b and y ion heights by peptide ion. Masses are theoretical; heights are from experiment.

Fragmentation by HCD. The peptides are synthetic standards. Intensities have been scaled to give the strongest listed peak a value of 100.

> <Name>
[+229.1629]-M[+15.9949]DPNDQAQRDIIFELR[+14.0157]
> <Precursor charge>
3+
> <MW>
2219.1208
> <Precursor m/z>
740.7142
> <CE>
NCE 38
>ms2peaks
189.135  52% "y1"
302.219  100% "y2"
377.206  3% "b1"
431.261  4% "y3"
492.233  19% "b2"
538.317  1% "y8++"
578.330  10% "y4"
602.346  2% "y9++"
637.864  2% "y10++"
691.414  11% "y5"
701.894  69% "y11++"
703.328  2% "b4"
708.822  3% "b10++"
759.407  3% "y12++"
765.364  4% "b11++"
804.498  12% "y6"
816.429  1% "y13++"
818.355  6% "b5"
821.906  5% "b12++"
864.955  98% "y14++"
895.441  2% "b13++"
919.525  11% "y7"
922.469  6% "y15++"
946.414  1% "b6"
959.962  4% "b14++"

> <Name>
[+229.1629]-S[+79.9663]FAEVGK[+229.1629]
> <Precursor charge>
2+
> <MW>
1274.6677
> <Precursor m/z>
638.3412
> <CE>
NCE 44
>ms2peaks
376.276  43% "y1"
397.169  24% "b1"
433.297  100% "y2"
532.366  48% "y3"
615.274  4% "b3"
661.408  20% "y4"
732.445  19% "y5"
744.317  4% "b4"
879.514  11% "y6"

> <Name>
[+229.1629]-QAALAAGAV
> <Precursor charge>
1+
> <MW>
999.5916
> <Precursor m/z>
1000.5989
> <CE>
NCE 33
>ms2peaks
358.229  45% "b1"
429.266  49% "b2"
500.303  100% "b3"
572.340  1% "y7"
613.387  96% "b4"
684.424  100% "b5"
755.461  55% "b6"
812.483  37% "b7"
883.520  30% "b8"

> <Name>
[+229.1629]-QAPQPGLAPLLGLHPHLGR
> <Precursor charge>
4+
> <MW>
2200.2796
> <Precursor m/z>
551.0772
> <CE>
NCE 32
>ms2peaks
175.119  15% "y1"
232.140  5% "y2"
290.172  3% "y5++"
345.224  4% "y3"
358.229  26% "b1"
358.701  3% "y6++"
403.912  3% "y11+++"
429.266  100% "b2"
443.754  5% "y8++"
465.286  2% "y13+++"
482.283  5% "y4"
500.296  14% "y9++"
516.644  2% "y15+++"
526.319  6% "b3"
556.838  7% "y10++"
559.330  4% "y16+++"
579.336  49% "y5"
605.364  34% "y11++"
615.360  13% "y18+++"
640.883  10% "y12++"
654.377  45% "b4"
657.389  2% "b17+++"
676.397  2% "b18+++"
697.425  2% "y13++"
716.395  19% "y6"
725.936  3% "y14++"
774.462  9% "y15++"
808.451  11% "b6"
829.479  6% "y7"
886.501  25% "y8"
921.536  2% "b7"
992.573  1% "b8"
999.585  13% "y9"
1112.669  4% "y10"
1209.721  23% "y11"
1280.759  2% "y12"

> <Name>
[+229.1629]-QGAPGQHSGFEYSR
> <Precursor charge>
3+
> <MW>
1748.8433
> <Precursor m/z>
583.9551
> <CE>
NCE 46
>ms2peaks
120.081  24% "immonium F"
175.119  26% "y1"
262.151  5% "y2"
358.229  30% "b1"
415.250  67% "b2"
425.214  15% "y3"
486.287  100% "b3"
496.759  1% "b8++"
525.270  2% "b9++"
554.257  5% "y4"
583.340  6% "b4"
640.362  23% "b5"
701.325  5% "y5"
758.347  17% "y6"
768.420  19% "b6"
845.379  31% "y7"
982.438  4% "y8"
1167.518  2% "y10"
1264.571  1% "y11"

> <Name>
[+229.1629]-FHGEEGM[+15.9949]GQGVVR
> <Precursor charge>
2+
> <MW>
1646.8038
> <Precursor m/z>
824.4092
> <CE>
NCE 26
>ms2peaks
175.119  62% "y1"
274.187  11% "y2"
377.239  100% "b1"
430.277  13% "y4"
514.298  78% "b2"
571.319  18% "b3"
609.774  7% "b9++"
615.357  15% "y6"
636.294  55% "y12++"
638.285  25% "b10++"
687.819  23% "b11++"
700.362  42% "b4"
737.353  14% "b12++"
819.414  56% "y8"
829.404  64% "b5"
948.457  30% "y9"
1077.499  13% "y10"
1134.521  56% "y11"
1218.541  10% "b9"
1271.580  72% "y12"
1374.631  12% "b11"
1473.699  29% "b12"

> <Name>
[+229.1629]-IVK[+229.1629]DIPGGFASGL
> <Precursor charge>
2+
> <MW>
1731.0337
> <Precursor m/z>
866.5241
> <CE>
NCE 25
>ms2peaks
132.102  1% "y1"
189.123  3% "y2"
276.155  4% "y3"
343.254  12% "b1"
347.193  3% "y4"
442.323  7% "b2"
494.261  2% "y5"
562.876  8% "b6++"
591.387  8% "b7++"
619.897  11% "b8++"
693.431  53% "b9++"
705.357  69% "y8"
728.950  100% "b10++"
772.466  89% "b11++"
799.581  6% "b3"
800.977  80% "b12++"
818.441  38% "y9"
914.608  53% "b4"
1027.692  47% "b5"
1181.766  3% "b7"
1238.787  2% "b8"
1290.725  4% "y11"
1385.856  3% "b9"
1389.794  7% "y12"
1456.893  2% "b10"

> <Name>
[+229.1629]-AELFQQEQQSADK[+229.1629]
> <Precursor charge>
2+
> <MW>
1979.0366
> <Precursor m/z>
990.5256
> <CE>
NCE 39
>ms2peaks
301.207  31% "b1"
376.276  100% "y1"
430.250  93% "b2"
491.303  16% "y2"
543.334  51% "b3"
562.340  13% "y3"
649.372  20% "y4"
690.402  25% "b4"
777.430  7% "y5"
818.461  19% "b5"
905.489  7% "y6"
946.520  10% "b6"
1034.532  7% "y7"
1075.562  9% "b7"
1162.590  4% "y8"
1203.621  5% "b8"
1290.649  3% "y9"
1331.679  3% "b9"
1418.711  1% "b10"
1437.717  3% "y10"
1604.775  1% "b12"

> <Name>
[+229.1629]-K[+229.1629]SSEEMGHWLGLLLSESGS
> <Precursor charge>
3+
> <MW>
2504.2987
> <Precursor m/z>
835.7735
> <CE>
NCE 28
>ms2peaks
579.262  30% "y6"
672.853  84% "b8++"
692.346  26% "y7"
765.892  57% "b9++"
822.434  75% "b10++"
850.945  54% "b11++"
907.487  85% "b12++"
964.029  100% "b13++"
1020.571  64% "b14++"
1128.609  25% "b16++"

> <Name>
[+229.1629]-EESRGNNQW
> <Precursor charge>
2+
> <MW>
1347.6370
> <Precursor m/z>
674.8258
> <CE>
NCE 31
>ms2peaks
205.097  9% "y1"
333.156  6% "y2"
359.213  25% "b1"
366.198  13% "b4++"
394.709  2% "b5++"
447.199  2% "y3"
451.730  10% "b6++"
488.255  46% "b2"
508.752  32% "b7++"
572.781  100% "b8++"
575.287  15% "b3"
618.263  6% "y5"
731.389  12% "b4"
774.364  4% "y6"
788.410  3% "b5"
861.396  52% "y7"
902.453  8% "b6"
990.439  32% "y8"
1016.496  9% "b7"
1144.554  7% "b8"

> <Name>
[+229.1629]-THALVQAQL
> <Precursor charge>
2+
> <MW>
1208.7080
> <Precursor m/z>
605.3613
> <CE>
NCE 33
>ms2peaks
132.102  2% "y1"
260.160  12% "y2"
326.703  70% "b4++"
331.198  5% "y3"
376.237  49% "b5++"
440.266  100% "b6++"
459.256  3% "y4"
468.277  17% "b2"
475.785  52% "b7++"
539.314  50% "b3"
539.814  9% "b8++"
652.398  63% "b4"
751.466  62% "b5"
879.525  29% "b6"
950.562  16% "b7"

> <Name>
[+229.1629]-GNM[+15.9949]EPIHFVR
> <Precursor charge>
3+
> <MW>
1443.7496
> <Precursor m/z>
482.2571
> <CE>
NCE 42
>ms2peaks
175.119  51% "y1"
274.187  14% "y2"
279.661  32% "y4++"
287.192  11% "b1"
336.203  2% "y5++"
384.729  3% "y6++"
401.235  100% "b2"
421.256  48% "y3"
548.270  18% "b3"
558.315  58% "y4"
671.399  13% "y5"
677.313  14% "b4"
768.452  21% "y6"
774.365  1% "b5"
887.449  1% "b6"
897.494  1% "y7"

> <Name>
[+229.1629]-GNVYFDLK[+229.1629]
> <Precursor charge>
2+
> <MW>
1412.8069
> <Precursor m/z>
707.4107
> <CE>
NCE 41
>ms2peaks
287.192  28% "b1"
376.276  51% "y1"
401.235  93% "b2"
489.360  100% "y2"
500.303  69% "b3"
604.387  24% "y3"
663.366  53% "b4"
751.455  24% "y4"
810.435  15% "b5"
914.518  22% "y5"
925.462  80% "b6"
1013.587  4% "y6"
1038.546  8% "b7"
1127.630  3% "y7"

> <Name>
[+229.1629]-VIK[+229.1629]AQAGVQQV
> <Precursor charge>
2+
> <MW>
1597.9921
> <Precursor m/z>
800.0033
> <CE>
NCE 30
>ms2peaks
118.086  1% "y1"
246.145  12% "y2"
329.239  21% "b1"
374.203  10% "y3"
442.323  10% "b2"
499.842  19% "b5++"
530.293  2% "y5"
535.360  23% "b6++"
563.871  35% "b7++"
601.330  3% "y6"
613.405  60% "b8++"
677.435  100% "b9++"
729.389  1% "y7"
741.464  75% "b10++"
870.618  4% "b4"
998.676  6% "b5"
1069.713  5% "b6"
1126.735  6% "b7"
1157.684  3% "y9"
1225.803  11% "b8"
1270.768  4% "y10"
1353.862  4% "b9"